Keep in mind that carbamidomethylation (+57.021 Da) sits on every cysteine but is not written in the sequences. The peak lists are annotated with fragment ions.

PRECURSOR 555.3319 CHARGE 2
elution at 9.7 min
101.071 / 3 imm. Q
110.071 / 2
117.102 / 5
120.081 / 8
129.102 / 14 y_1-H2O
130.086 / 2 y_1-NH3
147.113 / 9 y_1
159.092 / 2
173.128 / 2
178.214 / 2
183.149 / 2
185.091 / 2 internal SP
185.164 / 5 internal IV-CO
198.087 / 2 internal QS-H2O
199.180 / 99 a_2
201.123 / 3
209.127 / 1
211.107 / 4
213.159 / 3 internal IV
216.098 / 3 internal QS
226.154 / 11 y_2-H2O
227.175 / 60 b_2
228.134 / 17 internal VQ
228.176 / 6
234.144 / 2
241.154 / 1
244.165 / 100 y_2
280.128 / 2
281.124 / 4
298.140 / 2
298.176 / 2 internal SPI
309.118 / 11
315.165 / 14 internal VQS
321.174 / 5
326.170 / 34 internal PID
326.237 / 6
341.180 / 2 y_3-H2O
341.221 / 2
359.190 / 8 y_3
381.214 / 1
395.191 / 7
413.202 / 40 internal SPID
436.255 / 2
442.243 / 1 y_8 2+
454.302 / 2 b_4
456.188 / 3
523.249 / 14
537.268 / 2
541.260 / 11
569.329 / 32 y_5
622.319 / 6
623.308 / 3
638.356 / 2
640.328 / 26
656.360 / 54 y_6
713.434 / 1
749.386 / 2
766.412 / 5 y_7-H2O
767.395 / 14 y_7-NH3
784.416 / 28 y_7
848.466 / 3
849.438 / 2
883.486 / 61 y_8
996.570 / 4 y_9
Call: LIVQSPIDPK (prob. 99%)
Molecular formula: C51H88N12O15 | Order not shown by the fragments: P6-I7

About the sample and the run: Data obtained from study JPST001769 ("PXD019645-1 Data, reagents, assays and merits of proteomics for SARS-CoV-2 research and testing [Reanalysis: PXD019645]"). The proteins underwent trypsin digestion. Instrument = Orbitrap Fusion Lumos.